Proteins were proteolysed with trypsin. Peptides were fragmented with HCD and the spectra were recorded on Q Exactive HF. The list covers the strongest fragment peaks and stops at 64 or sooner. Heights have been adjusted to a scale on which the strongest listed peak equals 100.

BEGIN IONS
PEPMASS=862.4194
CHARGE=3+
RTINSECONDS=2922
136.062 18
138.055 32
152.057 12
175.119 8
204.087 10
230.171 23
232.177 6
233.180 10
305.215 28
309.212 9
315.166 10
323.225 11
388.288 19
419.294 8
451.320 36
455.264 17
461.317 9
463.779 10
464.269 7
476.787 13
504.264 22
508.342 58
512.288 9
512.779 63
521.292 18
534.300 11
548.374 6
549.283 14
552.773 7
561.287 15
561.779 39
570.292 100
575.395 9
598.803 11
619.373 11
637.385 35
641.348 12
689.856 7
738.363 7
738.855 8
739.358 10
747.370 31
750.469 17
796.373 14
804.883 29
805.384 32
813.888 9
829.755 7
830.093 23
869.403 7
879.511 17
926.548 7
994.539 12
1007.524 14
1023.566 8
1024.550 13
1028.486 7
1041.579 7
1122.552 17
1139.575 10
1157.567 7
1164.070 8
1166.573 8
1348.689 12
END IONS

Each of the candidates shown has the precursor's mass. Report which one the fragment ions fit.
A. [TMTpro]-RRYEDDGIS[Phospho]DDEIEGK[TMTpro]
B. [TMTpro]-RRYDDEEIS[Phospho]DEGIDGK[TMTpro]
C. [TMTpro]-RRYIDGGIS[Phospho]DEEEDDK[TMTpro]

Best fit: A

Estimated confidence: confident
Matched peaks:
tag ion 305.215
b2^2+ 309.212
y1 451.320
b4^2+ 455.264
b1 461.317
b5-NH3^2+ 504.264
y2 508.342
b5^2+ 512.779
b6-H2O^2+ 561.287
b6-NH3^2+ 561.779
b6^2+ 570.292
b7^2+ 598.803
y3-H2O 619.373
y3 637.385
b9-H3PO4^2+ 689.856
b10-H3PO4^2+ 747.370
y4 750.469
b11-H3PO4^2+ 804.883
b11-H3PO4^2+ isotope 805.384
precursor-H3PO4^3+ 829.755
b12-H3PO4^2+ 869.403
y5 879.511
y6 994.539
b5-NH3 1007.524
b5 1024.550
b6-NH3 1122.552
b6 1139.575
y10-H3PO4 1348.689